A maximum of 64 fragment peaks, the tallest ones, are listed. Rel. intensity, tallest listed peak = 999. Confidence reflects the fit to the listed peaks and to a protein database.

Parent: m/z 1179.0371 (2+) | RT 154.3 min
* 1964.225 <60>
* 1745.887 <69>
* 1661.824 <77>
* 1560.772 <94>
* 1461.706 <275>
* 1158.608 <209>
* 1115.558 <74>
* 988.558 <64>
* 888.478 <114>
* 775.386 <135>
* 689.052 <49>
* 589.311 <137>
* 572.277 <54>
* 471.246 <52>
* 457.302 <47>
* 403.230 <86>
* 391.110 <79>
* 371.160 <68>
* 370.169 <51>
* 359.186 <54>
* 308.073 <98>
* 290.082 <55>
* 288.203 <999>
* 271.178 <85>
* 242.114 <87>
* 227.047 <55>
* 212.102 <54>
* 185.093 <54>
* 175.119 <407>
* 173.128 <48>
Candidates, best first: {"TGTEC(cam)M(ox)TVSTDGNVLWWDLR": 0.99}
Calculated mass: 2356.0464 Da; Mass error: +5.6 ppm; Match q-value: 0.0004
Fragment assignments:
* 1964.225 <60> n/a
* 1745.887 <69> n/a
* 1661.824 <77> y14
* 1560.772 <94> y13
* 1461.706 <275> y12
* 1158.608 <209> y9
* 1115.558 <74> n/a
* 988.558 <64> n/a
* 888.478 <114> y6
* 775.386 <135> y5
* 689.052 <49> n/a
* 589.311 <137> y4
* 572.277 <54> y4-NH3
* 471.246 <52> n/a
* 457.302 <47> n/a
* 403.230 <86> y3
* 391.110 <79> n/a
* 371.160 <68> b4-H2O
* 370.169 <51> n/a
* 359.186 <54> n/a
* 308.073 <98> internal C(cam)M(ox)
* 290.082 <55> internal EC(cam)
* 288.203 <999> y2
* 271.178 <85> y2-NH3
* 242.114 <87> b3-H2O
* 227.047 <55> n/a
* 212.102 <54> n/a
* 185.093 <54> n/a
* 175.119 <407> y1
* 173.128 <48> n/a

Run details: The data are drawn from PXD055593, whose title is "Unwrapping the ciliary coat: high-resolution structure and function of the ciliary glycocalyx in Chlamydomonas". Sample organism: Chlamydomonas reinhardtii. The protein sample was treated with trypsin for digestion. Run on Q Exactive HF, fragmented with HCD.